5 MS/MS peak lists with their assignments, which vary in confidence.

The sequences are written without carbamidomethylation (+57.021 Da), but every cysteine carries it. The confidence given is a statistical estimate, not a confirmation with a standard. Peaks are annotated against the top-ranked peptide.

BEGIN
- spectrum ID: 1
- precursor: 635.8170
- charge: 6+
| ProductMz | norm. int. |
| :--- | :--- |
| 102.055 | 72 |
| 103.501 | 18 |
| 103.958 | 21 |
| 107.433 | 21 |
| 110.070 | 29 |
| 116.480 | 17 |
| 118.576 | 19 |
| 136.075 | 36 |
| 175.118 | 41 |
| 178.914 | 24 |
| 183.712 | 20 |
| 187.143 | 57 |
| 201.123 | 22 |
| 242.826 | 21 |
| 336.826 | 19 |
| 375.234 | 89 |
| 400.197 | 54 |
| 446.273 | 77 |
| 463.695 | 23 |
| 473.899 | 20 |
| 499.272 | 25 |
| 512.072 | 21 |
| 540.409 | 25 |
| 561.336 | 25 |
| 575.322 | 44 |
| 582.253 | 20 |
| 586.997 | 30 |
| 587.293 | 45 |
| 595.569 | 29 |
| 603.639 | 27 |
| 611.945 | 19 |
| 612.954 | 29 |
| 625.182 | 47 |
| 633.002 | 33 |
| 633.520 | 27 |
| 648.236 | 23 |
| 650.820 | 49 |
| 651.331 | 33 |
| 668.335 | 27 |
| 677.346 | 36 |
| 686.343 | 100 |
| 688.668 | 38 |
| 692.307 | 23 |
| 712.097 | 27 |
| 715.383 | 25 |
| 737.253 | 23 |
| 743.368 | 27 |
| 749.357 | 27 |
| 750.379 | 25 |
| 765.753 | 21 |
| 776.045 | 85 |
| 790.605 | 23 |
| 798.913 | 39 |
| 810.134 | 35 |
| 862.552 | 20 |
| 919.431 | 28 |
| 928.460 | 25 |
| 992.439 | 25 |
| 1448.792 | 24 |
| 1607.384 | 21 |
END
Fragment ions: 175.118 (y1 +R) | 375.234 (y3 +TV) | 446.273 (y4 +A) | 575.322 (y5 +E) | 650.820 (y11^2+) | 686.343 (y12^2+ +A) | 400.197 (b3 +VYH) | 499.272 (b4 +V) | 776.045 (b21^3+) | 677.346 (y12-H2O^2+) | 1448.792 (b13-H2O) | 102.055 (immonium E) | 110.070 (immonium H) | 136.075 (immonium Y)
Proposed sequence: VYHVVFNPPKVEGKDDVTGEDLAIRPDDEEATVR 90%
PTMs: none
Elemental formula: C167H261N45O57

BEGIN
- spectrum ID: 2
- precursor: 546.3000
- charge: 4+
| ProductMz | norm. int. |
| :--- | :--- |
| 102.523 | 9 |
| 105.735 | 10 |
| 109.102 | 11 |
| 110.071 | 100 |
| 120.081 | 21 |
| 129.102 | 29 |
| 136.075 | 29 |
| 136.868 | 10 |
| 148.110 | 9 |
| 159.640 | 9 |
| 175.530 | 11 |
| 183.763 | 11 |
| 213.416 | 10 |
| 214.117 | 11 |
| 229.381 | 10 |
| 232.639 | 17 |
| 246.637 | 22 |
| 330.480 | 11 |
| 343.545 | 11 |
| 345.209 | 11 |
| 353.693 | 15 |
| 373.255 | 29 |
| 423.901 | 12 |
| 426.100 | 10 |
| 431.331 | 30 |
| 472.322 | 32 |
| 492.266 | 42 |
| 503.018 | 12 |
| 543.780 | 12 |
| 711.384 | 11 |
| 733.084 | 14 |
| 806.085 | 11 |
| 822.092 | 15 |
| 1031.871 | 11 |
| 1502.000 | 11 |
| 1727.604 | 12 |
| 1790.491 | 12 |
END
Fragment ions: none
Proposed sequence: unidentified

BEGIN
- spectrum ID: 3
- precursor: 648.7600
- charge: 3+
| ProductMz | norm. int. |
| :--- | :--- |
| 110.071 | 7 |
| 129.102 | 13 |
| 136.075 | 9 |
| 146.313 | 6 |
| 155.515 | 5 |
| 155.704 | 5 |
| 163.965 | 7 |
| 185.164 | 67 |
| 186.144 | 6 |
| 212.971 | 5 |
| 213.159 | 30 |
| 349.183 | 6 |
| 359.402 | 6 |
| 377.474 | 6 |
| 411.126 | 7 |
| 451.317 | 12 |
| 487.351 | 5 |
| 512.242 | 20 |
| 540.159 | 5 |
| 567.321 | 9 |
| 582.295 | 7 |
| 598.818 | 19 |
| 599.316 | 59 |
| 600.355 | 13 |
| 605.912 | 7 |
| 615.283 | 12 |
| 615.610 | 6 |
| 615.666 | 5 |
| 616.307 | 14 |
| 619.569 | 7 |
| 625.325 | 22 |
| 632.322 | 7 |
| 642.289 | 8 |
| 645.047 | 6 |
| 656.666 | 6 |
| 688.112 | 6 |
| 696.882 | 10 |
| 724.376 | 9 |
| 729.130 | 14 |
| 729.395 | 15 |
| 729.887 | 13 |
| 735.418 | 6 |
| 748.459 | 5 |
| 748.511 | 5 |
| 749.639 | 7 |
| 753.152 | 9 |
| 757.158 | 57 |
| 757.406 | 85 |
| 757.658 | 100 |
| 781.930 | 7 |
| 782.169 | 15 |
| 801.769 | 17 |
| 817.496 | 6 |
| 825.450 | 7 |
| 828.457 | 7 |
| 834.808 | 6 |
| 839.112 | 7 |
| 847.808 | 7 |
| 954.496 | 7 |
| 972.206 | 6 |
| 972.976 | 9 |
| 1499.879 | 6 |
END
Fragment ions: none
Proposed sequence: no reliable match

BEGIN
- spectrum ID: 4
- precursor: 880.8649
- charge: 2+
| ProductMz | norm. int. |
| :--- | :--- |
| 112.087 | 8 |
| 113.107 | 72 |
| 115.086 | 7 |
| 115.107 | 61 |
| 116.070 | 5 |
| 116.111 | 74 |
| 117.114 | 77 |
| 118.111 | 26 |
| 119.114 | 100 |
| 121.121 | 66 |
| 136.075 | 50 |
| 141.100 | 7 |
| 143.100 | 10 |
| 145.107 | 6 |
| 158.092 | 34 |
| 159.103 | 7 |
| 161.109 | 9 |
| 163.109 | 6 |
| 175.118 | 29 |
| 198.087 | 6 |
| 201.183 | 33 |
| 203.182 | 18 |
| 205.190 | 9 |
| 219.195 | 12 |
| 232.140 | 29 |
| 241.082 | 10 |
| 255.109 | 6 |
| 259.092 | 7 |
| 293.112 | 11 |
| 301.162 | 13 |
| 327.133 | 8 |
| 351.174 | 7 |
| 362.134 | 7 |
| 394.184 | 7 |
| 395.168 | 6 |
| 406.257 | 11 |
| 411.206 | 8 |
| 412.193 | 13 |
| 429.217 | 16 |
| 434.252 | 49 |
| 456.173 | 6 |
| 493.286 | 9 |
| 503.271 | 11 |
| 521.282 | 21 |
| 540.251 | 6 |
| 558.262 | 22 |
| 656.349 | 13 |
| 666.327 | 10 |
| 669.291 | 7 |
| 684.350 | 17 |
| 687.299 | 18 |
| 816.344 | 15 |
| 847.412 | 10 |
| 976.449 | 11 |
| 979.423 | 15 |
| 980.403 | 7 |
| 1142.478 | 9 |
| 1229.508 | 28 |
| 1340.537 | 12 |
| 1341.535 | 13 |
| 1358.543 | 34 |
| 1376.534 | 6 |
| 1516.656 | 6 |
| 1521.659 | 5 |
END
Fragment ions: none
Proposed sequence: unassigned

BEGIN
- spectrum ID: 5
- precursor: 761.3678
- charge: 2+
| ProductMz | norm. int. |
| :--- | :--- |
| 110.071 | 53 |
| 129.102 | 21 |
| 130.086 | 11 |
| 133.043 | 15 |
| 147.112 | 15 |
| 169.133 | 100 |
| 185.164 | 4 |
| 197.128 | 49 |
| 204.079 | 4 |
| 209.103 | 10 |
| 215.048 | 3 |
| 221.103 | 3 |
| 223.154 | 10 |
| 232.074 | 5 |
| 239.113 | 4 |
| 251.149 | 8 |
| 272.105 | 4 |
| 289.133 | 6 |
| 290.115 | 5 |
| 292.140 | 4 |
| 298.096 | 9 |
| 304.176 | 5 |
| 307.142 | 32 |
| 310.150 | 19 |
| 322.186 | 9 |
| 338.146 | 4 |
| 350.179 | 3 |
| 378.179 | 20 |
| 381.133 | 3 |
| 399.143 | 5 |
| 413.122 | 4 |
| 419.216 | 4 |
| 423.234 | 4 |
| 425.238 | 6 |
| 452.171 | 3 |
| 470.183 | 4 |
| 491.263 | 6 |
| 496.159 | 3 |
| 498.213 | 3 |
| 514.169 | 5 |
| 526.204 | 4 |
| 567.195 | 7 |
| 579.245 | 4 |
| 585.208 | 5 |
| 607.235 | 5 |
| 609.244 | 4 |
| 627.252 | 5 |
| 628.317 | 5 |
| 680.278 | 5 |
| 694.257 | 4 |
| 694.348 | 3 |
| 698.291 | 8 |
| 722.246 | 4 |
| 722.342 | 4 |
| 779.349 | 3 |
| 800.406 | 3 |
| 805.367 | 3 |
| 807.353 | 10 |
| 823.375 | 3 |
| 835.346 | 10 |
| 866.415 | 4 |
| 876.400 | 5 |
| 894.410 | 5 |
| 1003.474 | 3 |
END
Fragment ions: 147.112 (y1 +K) | 307.142 (y2 +C) | 378.179 (y3 +A) | 491.263 (y4 +I) | 628.317 (y5 +H) | 894.410 (b8) | 129.102 (y1-H2O) | 130.086 (y1-NH3) | 289.133 (y2-H2O) | 290.115 (y2-NH3) | 876.400 (b8-H2O) | 866.415 (a8) | 322.186 (int HIA) | 110.071 (immonium H) | 133.043 (immonium C(cam))
Proposed sequence: ALNGFT(ph)PLHIACK 75%

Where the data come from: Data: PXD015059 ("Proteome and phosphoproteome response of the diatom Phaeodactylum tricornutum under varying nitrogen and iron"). The sample: organism: Phaeodactylum tricornutum; material: cells. The protease used was trypsin. MS/MS acquired on LTQ Orbitrap Velos.